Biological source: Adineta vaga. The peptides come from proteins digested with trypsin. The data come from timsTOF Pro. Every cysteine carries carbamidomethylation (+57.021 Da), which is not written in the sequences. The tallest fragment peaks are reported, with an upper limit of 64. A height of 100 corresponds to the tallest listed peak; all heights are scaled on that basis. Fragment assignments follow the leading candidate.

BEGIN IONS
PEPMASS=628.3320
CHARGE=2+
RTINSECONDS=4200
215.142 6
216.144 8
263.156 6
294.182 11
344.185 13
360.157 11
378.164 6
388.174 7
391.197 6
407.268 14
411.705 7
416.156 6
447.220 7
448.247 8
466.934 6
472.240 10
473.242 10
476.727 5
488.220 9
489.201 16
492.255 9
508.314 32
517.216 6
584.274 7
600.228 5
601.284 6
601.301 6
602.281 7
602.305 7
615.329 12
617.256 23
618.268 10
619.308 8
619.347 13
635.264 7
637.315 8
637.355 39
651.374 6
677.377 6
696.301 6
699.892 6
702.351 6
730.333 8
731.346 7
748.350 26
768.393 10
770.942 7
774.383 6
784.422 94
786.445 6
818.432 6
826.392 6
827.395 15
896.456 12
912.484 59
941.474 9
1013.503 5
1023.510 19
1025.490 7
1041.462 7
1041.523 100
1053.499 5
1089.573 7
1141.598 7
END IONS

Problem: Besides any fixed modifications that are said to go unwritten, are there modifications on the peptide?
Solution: No, none.

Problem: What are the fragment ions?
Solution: 215.14 b2; 294.18 y2; 344.19 b3; 360.16 int FET-H2O; 378.16 int FET; 407.27 y3; 472.24 b4; 508.31 y4; 601.30 b5-H2O; 602.28 b5-NH3; 619.31 b5; 619.35 y5-H2O; 637.36 y5; 730.33 b6-H2O; 748.35 b6; 784.42 y6; 912.48 y7; 1023.51 y8-H2O; 1041.52 y8

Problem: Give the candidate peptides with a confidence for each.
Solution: TIEQFETLFK (near certain, 99%)

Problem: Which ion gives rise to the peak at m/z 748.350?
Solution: The peak at m/z 748.350 belongs to b6, i.e. the first 6 residues (TIEQFE), charge 1+.